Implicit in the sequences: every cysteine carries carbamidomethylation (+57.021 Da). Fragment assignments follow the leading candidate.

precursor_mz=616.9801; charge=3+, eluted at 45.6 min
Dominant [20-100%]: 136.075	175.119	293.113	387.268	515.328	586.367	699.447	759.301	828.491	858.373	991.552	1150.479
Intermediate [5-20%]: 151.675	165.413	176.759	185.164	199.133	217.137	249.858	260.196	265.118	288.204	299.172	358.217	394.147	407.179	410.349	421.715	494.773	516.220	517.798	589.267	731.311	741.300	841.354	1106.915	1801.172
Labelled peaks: {"175.119": "y1", "288.204": "y2", "387.268": "y3", "515.328": "y4", "586.367": "y5", "699.447": "y6", "828.491": "y7", "991.552": "y8", "516.220": "b5", "759.301": "b7", "858.373": "b8", "1150.479": "b10", "741.300": "b7-H2O", "841.354": "b8-NH3", "731.311": "a7", "265.118": "internal YE-CO", "293.113": "internal YE", "299.172": "internal AQV", "136.075": "imm Y"}
Best hit: GAHYSNEVYELAQVLR, probability 99%
Modifications: none | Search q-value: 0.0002 | Protein: GTPase IMAP family member 1 (GIMAP1, Q8WWP7) | Location: 217-232 | Species: Homo sapiens | Measured neutral mass: 1847.918 Da | Order not shown by the fragments: G1-S5, N6-E7

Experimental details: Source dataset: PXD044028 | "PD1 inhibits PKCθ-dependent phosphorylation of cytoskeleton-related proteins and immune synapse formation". Taxonomy: Homo sapiens. Experimental condition: material: primary CD4 T cells; extract: anti-PKCθ immunoprecipitation. Proteins were proteolysed with trypsin.